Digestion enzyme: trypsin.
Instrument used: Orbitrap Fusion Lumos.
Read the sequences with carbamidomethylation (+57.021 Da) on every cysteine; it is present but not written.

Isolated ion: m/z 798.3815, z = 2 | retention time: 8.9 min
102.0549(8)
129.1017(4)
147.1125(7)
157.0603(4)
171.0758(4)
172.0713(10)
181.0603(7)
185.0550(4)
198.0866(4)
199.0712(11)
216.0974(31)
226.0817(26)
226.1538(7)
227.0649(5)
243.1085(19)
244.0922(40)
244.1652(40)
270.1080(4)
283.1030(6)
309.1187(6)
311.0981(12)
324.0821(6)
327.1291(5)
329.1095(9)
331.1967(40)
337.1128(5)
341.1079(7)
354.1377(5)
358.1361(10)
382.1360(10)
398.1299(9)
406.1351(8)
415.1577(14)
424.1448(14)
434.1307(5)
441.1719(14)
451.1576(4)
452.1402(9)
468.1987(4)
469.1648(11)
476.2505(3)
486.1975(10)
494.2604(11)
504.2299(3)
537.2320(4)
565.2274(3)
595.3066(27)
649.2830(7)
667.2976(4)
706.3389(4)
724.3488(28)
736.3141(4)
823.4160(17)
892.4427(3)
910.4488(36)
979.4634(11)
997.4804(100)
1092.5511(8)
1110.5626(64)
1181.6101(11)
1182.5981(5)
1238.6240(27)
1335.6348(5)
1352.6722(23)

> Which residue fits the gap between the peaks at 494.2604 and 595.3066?
The observed gap, 101.0462, agrees with the residue mass of threonine (T), 101.0477.

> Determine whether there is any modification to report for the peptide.
None.

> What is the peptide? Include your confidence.
1. NENGALSSVETYSPK | high, 99%

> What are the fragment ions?
997.4804 y9, 1110.5626 y10, 244.0922 b2, 331.1967 y3, 244.1652 y2, 910.4488 y8, 216.0974 a2, 724.3488 y6, 595.3066 y5, 1238.6240 y12, 226.0817 b2-H2O, 1352.6722 y13, 243.1085 internal-NGA, 823.4160 y7, 415.1577 b4, 494.2604 y4, 1181.6101 y11, 979.4634 y9-H2O, 469.1648 b5-NH3, 172.0713 internal-NG, 486.1975 b5, 358.1361 b3, 398.1299 b4-NH3, 1092.5511 y10-H2O, 102.0549 imm. E, 341.1079 b3-NH3, 226.1538 y2-H2O, 147.1125 y1, 227.0649 b2-NH3, 1335.6348 y13-NH3, 129.1017 y1-H2O, 706.3389 y6-H2O, 476.2505 y4-H2O, 892.4427 y8-H2O

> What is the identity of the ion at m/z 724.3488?
Ion: y6. m/z: 724.3488. Corresponds to the last 6 residues (ETYSPK), charge 1+.

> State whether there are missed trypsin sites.
Count: 0.